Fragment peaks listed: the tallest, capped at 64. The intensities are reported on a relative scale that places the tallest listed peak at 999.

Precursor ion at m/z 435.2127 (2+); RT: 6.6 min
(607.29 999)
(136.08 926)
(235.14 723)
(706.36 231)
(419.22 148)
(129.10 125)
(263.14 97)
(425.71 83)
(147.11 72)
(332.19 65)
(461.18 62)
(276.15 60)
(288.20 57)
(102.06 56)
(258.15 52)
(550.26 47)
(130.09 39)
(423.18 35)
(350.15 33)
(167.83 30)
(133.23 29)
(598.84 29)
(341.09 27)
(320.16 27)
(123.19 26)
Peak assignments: y1 147.11; y3 332.19; y4 419.22; y5 550.26; y6 607.29; y7 706.36; b2 263.14; b3 320.16; y1-H2O 129.10; y1-NH3 130.09; y2-NH3 258.15; a2 235.14; immonium Y 136.08
Peptide matches:
1) YVGMSGQK - 99%
PTMs: none; Elemental formula: C37H60N10O12S; Theoretical neutral mass: 868.4113 Da; Precursor mass error: -0.5 ppm; Matched intensity: 87%; Bonds covered: 6 of 7; Source protein: Acyl-CoA dehydrogenase (CPZ25_000965, A0A4V1GLI8); Residues: 491-498; Order not shown by the fragments: G6-Q7

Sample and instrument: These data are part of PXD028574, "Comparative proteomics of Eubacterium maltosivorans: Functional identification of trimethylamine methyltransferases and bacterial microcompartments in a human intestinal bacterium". The sample was taken from Eubacterium maltosivorans. Cell pellets were sonicated, reduced (DTT), denatured (urea), alkylated (acrylamide), cleaned up by PAC on speedbeads, trypsin-digested overnight; peptides analysed by nanoLC-MS/MS on an Orbitrap Exploris 480. Experimental condition: material: cells; medium: basal medium with 2.5 g/L peptone and 2.5 g/L yeast extract; treatment: betaine; dose: 20 mM; time: late exponential phase. Protein cleavage by trypsin. Peptides were fragmented with HCD and the spectra were recorded on Orbitrap Exploris 480.